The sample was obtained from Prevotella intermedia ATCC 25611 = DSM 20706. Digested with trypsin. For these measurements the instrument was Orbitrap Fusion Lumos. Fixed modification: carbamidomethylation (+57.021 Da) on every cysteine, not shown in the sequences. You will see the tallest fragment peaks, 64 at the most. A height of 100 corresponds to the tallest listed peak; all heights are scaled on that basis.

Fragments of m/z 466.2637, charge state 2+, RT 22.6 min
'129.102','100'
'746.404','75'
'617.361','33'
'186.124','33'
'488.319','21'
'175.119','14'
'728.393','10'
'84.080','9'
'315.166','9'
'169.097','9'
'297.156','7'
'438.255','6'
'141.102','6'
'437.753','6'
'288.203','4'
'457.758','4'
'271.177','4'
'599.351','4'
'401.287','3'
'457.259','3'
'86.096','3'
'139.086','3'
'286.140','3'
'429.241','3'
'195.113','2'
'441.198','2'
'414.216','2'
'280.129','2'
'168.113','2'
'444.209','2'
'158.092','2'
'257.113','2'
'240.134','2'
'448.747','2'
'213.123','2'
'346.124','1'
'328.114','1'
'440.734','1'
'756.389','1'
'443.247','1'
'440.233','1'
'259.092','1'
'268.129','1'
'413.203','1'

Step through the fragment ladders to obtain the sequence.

The neutral mass of the precursor (m/z 466.2637, 2+) is 930.513 Da.

y ladder (C-terminus first), start = water + proton (19.018):
y1 175.119: +156.101 = R
y2 288.203: +113.084 = L/I
y3 401.287: +113.084 = L/I
y4 488.319: +87.032 = S
y5 617.361: +129.042 = E
y6 746.404: +129.043 = E
From the final y ion to the whole peptide (MH+): 185.12 = possibly G + K (order not shown)

The b-ion series, read from the N-terminus, with a start of 1.007 (one proton):
b2 186.124: +185.117 = possibly G + K (order not shown)
b3 315.166: +129.042 = E
b4 444.209: +129.043 = E

The steps fix <gap 185.117>EESLLR, where a mass stands for residues that they leave open. L = Leu or Ile.

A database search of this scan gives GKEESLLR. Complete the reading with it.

185.117 Da is GK, whose residues add up to 185.116.
Total: 930.513 Da calculated, 930.513 Da from the precursor.

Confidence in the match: 99%
Peak identities: {"immonium K-NH3": 84.080, "immonium L/I": 86.096, "y1-NH3": 158.092, "b2-H2O": 168.113, "b2-NH3": 169.097, "y1": 175.119, "b2": 186.124, "internal EE": 259.092, "y2-NH3": 271.177, "y2": 288.203, "b3-H2O": 297.156, "b3": 315.166, "internal EES-H2O": 328.114, "internal EES": 346.124, "y3": 401.287, "y7-NH3++": 429.241, "y7++": 437.753, "y7++ M+1": 438.255, "internal ESLL": 443.247, "b4": 444.209, "precursor-H2O++": 457.259, "y4": 488.319, "y5-H2O": 599.351, "y5": 617.361, "y6-H2O": 728.393, "y6": 746.404}